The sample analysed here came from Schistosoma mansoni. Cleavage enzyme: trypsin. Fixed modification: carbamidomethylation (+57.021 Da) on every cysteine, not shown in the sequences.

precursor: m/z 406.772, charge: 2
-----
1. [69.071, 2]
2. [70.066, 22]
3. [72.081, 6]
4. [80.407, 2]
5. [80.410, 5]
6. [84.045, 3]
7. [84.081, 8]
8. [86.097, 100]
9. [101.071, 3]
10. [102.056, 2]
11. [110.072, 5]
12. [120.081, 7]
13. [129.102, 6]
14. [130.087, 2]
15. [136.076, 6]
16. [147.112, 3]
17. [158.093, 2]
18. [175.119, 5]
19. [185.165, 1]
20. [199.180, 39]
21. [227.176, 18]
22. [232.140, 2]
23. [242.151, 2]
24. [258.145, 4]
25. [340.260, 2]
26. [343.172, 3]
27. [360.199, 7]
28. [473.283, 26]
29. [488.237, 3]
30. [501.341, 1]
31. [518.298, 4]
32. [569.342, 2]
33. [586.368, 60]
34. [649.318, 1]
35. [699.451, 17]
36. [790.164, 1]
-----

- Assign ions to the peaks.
  - 175.12: y1
- 232.14: y2
- 360.20: y3
- 473.28: y4
- 586.37: y5
- 699.45: y6
- 227.18: b2
- 340.26: b3
- 158.09: y1-NH3
- 343.17: y3-NH3
- 569.34: y5-NH3
- 199.18: a2
- 242.15: LQ internal
- 84.05: Q-NH3 immonium
- 86.10: L/I immonium
- 101.07: Q immonium

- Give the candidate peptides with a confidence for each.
  ILLLQGR (almost certain)

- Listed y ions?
  y1, y2, y3, y4, y5 and y6.

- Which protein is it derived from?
  leucine--tRNA ligase (A0A3Q0KU92), residues 910 to 916; number of other genes with the same peptide: 2.